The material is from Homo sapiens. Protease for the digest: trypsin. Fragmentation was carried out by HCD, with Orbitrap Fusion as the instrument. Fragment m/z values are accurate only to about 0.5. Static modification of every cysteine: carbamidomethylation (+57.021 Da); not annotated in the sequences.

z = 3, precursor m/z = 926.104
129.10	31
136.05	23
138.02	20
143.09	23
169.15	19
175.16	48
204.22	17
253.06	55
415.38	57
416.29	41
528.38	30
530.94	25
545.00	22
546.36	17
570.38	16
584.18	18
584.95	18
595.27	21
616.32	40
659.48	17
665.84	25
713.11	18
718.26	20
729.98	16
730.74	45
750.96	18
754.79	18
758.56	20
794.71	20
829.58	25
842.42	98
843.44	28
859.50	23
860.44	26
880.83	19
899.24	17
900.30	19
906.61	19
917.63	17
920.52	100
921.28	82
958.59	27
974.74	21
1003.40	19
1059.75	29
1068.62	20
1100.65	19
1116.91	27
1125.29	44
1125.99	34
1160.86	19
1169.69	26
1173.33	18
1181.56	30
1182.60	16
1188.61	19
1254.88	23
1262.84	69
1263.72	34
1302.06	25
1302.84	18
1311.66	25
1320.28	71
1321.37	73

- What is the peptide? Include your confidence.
  HDCDLLREQYEEETEAK[Methyl]AELQR [probable]

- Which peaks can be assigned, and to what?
  m/z 920.52: p-H2O+++
m/z 842.42: y20+++
m/z 1320.28: y21++
m/z 1262.84: y20++
m/z 415.38: y7++
m/z 253.06: b2
m/z 175.16: y1
m/z 730.74: b11++
m/z 1125.29: y18++
m/z 616.32: y5
m/z 528.38: b4 or y4-NH3
m/z 1059.75: y9 or y17-H2O++
m/z 1116.91: b18++ or y18-NH3++
m/z 958.59: y8
m/z 1302.06: b21++
m/z 829.58: y7
m/z 665.84: b10++
m/z 859.50: b13++
m/z 136.05: immonium Y
m/z 974.74: b15++
m/z 1068.62: y17++
m/z 758.56: y6
m/z 1188.61: y10
m/z 880.83: y21+++
m/z 713.11: y17+++
m/z 659.48: y11++

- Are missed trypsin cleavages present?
  The number of missed sites is 1: after R7.

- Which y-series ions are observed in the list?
  y1, y5, y6, y7, y8, y10, y11, y17, y18, y20 and y21.

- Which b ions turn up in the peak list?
  b2, b10, b11, b13, b15 and b21.